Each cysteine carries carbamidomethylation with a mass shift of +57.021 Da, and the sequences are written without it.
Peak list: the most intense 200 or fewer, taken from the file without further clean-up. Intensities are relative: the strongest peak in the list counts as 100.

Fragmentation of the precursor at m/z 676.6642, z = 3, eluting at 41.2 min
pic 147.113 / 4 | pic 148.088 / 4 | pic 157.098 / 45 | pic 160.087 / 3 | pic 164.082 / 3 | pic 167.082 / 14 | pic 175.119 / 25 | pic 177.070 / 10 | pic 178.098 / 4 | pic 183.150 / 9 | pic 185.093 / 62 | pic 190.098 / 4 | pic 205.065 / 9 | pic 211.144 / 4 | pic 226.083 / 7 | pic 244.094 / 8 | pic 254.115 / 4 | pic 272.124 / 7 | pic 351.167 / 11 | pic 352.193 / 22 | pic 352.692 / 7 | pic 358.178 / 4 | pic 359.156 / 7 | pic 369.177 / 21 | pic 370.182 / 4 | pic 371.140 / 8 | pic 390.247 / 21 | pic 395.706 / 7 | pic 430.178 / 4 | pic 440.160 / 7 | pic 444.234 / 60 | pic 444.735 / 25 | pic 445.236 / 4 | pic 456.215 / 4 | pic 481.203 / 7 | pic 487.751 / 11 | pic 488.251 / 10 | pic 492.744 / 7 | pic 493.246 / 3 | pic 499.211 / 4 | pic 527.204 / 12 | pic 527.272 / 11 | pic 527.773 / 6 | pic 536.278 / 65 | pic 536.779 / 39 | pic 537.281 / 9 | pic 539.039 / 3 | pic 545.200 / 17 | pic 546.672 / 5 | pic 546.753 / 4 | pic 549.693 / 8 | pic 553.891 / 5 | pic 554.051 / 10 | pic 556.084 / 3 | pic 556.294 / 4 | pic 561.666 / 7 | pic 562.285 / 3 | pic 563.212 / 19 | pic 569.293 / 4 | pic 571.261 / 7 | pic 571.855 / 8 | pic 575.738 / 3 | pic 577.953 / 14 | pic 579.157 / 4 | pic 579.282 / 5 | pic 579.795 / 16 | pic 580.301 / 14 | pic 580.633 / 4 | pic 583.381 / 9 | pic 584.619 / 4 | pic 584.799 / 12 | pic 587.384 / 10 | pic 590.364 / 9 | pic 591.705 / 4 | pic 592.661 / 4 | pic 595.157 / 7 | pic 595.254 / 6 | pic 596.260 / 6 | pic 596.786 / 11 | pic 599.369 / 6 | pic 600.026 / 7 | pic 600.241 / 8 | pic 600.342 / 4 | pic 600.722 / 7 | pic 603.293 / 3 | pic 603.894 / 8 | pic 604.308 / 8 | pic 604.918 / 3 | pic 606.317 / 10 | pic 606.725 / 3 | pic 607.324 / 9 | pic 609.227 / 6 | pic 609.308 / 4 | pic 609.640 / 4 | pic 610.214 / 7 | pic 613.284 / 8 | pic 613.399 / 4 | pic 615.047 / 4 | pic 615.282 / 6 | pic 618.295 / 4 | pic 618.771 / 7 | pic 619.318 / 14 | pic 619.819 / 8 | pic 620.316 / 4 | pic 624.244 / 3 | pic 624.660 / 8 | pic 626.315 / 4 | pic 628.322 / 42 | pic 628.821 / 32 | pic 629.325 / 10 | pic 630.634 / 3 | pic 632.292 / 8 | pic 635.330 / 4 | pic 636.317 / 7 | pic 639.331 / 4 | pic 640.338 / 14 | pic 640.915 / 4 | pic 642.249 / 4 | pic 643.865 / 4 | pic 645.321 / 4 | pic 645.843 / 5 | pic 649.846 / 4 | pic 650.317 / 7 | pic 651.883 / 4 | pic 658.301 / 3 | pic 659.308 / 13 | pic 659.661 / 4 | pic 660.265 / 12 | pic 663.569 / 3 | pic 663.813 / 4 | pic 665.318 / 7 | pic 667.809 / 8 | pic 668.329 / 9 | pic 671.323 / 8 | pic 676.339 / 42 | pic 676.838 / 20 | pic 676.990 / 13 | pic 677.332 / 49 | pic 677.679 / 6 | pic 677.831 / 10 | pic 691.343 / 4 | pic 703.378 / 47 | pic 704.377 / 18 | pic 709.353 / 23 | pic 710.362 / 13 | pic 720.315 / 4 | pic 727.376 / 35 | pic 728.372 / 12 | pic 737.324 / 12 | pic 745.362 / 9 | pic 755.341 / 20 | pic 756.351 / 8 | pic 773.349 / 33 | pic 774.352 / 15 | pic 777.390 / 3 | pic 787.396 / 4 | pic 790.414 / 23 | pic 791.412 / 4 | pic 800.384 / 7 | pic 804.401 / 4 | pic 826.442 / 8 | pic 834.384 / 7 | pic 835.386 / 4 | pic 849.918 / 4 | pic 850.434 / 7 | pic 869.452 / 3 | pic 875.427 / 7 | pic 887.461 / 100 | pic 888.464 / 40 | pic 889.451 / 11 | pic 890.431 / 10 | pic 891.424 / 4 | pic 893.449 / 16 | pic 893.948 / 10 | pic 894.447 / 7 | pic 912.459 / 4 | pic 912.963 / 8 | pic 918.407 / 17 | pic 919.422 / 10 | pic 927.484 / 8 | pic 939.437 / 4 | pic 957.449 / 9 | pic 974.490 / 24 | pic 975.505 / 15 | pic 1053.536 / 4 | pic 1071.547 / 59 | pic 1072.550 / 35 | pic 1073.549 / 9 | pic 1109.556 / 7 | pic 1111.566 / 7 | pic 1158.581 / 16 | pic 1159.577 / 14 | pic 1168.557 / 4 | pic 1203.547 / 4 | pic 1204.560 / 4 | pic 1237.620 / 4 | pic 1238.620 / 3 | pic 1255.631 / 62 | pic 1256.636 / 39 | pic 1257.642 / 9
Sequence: M[+15.9949]GPSSSPIPSPSPSPTDSKR (0.99)
PTMs: oxidation on M1; Molecular formula: C84H138N24O32S; Precursor error: +3.8 ppm; Matched intensity: 59%; Bonds covered: 13 of 19; Source protein: Protein kinase C gamma type (Prkcg, P63318); Residues: 317-336; Species: Mus musculus; Neutral mass: 2026.971 Da
Identified fragments: y(8) = 887.461; y(10)++ = 536.278; y(12) = 1255.631; int(PS) = 185.093; y(8)++ = 444.234; y(10) = 1071.547; y(6) = 703.378; int(PS-CO) = 157.098; y(12)++ = 628.322; y(8) M+1 = 888.464; y(12) M+1 = 1256.636; y(10)++ M+1 = 536.779; y(10) M+1 = 1072.550; b(8) = 773.349; y(12)++ M+1 = 628.821; y(8)++ M+1 = 444.735; y(1) = 175.119; y(9) = 974.490; b(8)-CH4SO = 709.353; y(7) = 790.414; y(6)++ = 352.193; y(3) = 390.247; int(PSPS) = 369.177; b(8)-H2O = 755.341; b(6) = 563.212; y(6) M+1 = 704.377; b(6)-H2O = 545.200; y(11) = 1158.581; y(11)++ = 579.795; b(8) M+1 = 774.352; int(PS-H2O) = 167.082; y(12)-H2O++ = 619.318; y(11) M+1 = 1159.577; y(11)++ M+1 = 580.301; b(8)-CH4SO M+1 = 710.362; b(7) = 660.265; y(10)-H2O++ = 527.272; y(9)++ = 487.751; y(12)++ M+2 = 629.325; y(9)++ M+1 = 488.251; a(2) = 177.070; y(5) = 606.317; int(PI-CO) = 183.150; y(12) M+2 = 1257.642; a(8) = 745.362; b(10) = 957.449; b(2) = 205.065; y(10) M+2 = 1073.549; y(10)++ M+2 = 537.281; b(4)-H2O = 371.140; y(18)++ M+1 = 912.963; y(12)-H2O++ M+1 = 619.819; y(7)++ = 395.706; y(6)++ M+1 = 352.692; int(PSS) = 272.124; int(PSSS) = 359.156; y(10)-H2O++ M+1 = 527.773; int(PSS-H2O) = 254.115; int(PI) = 211.144; y(7) M+1 = 791.412; y(8)++ M+2 = 445.236; y(12)-H2O = 1237.620; y(10)-H2O = 1053.536; int(PSSSPI) = 569.293; b(7)-H2O = 642.249; b(10)-H2O = 939.437; y(18)++ = 912.459; int(PSPS) M+1 = 370.182; y(12)-H2O++ M+2 = 620.316; y(12)-H2O M+1 = 1238.620; y(8)-H2O = 869.452

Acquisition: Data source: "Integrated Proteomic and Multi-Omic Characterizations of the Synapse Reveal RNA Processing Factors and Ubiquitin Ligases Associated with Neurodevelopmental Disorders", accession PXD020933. Species listed for the study: Homo sapiens and Mus musculus. The protease here was trypsin. Instrument: Q Exactive, HCD.